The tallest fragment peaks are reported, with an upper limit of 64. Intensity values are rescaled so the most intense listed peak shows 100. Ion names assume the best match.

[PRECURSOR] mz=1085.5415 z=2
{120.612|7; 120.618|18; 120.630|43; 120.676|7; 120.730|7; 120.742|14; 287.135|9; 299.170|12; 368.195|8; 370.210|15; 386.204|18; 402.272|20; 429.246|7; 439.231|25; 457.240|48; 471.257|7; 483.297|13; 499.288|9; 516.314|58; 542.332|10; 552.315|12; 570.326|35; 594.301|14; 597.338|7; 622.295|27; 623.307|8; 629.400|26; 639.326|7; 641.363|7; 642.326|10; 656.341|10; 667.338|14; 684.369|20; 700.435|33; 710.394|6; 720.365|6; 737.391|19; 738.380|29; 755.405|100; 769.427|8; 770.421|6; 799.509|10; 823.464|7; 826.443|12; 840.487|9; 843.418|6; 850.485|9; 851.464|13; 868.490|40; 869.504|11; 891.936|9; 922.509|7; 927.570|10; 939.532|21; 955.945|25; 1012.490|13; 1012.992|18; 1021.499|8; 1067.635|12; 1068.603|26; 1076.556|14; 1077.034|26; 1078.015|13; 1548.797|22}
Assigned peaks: y(13) 1548.797, y(14)^2 843.418, b(6) 622.295, b(17)^2 955.945, b(18)^2 1012.490, y(15)-NH3^2 891.936, a(6) 594.301, prec-NH3^2 1077.034, b(18)^2 isotope 1012.992
Sequence: GLAENHPAYERGNIQMELK
Reliability: toss-up

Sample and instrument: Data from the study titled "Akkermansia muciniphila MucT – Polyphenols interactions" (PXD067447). The sample material stems from Akkermansia muciniphila ATCC BAA-835. Sample conditions: strain: MucT (ATCC BAA-835); material: cells; medium: basal medium; treatment: vehicle control; time: 12 h. Enzymatic digestion was performed using trypsin. Mass spectrometer: Orbitrap Exploris 480. Fragmentation method: HCD.